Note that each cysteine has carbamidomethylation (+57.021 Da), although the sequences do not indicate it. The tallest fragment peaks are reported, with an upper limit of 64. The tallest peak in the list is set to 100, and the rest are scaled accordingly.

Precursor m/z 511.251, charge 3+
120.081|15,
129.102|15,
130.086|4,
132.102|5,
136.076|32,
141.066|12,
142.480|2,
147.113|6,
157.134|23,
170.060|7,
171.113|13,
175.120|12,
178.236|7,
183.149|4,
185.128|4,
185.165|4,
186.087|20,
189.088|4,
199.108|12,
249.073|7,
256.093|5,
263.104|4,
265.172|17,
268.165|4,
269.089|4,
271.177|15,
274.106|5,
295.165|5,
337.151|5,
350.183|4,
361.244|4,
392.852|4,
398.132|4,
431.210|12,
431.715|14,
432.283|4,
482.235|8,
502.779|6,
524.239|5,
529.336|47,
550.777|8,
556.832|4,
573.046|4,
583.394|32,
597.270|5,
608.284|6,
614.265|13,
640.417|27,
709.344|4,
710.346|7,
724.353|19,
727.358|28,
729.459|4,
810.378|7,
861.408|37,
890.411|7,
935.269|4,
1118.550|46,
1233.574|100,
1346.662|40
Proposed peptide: GGAIDTGVHSIKFDD
Confidence: 0.99
Other candidates: none found
Mods: none
Elemental formula: C66H102N18O24
Intensity explained: 46%
Bond coverage: 8 of 14
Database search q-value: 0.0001
From protein: Nucleolar protein dao-5 isoform X2 (LOC113495465, A0A7E5VNX2)
Protein's organism: Trichoplusia ni
Residues whose order the peaks leave open: T6-V8, S10-I11, K12-F13
Identified fragments:
immonium F	120.08
int AI-CO	157.13
int AI	185.13
b3+	186.09
y2+	249.07
int DTG-H2O	256.09
int FD	263.10
int DTG	274.11
y7++	431.21
y4+	524.24
y10-H2O++	550.78
y11-H2O++	608.28
y13++	709.34
y6+	724.35
y7+	861.41
y10+	1118.55
y11+	1233.57
y12+	1346.66

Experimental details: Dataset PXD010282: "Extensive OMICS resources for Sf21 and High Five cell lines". Species in the dataset: Spodoptera frugiperda and Trichoplusia ni. Proteins were proteolysed with trypsin. Note that fragments of known charge are reported as if singly charged.